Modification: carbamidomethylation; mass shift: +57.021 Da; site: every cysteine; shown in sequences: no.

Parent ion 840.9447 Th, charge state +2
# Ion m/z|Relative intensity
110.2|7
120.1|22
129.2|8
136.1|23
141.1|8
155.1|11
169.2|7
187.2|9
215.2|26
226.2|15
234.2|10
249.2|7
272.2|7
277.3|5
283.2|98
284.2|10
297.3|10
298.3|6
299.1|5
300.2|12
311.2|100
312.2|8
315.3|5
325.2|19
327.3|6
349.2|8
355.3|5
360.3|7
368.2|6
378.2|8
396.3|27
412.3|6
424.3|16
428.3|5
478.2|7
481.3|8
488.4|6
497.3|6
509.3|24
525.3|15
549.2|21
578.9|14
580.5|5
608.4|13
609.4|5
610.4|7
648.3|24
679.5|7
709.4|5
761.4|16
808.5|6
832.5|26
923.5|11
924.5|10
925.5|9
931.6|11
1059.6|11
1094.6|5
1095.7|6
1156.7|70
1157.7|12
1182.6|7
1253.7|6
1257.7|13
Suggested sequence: FYITPGAVAIVAEDSK
Probability correct: 0.99
Alternatives: none in contention
Modified residues: none
Chemical formula: C78H121N17O24
Error: -1.3 ppm
Intensity explained: 56%
Observed mass: 1679.875 Da
Order not fixed by the main ion series: F1-Y2, V8-A9, S15-K16
Peak assignments: 129.2 y1-H2O+; 136.1 imm Y; 234.2 y2+; 283.2 a2+; 311.2 b2+; 349.2 y3+; 396.3 a3+; 424.3 b3+; 478.2 y4+; 497.3 a4+; 525.3 b4+; 549.2 y5+; 578.9 y12++; 648.3 y6+; 679.5 b6+; 761.4 y7+; 931.6 y9+; 1059.6 y11+; 1156.7 y12+; 1157.7 y12+ iso1; 1257.7 y13+

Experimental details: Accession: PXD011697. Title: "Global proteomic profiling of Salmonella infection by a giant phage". The sample: organism: Salmonella enterica serovar Typhimurium; material: cells; medium: M9CA medium with glucose. Digestion enzyme: trypsin. Tandem mass spectra were obtained on Orbitrap Fusion Lumos. Fragments were measured at unit resolution, so match them within 0.5 m/z.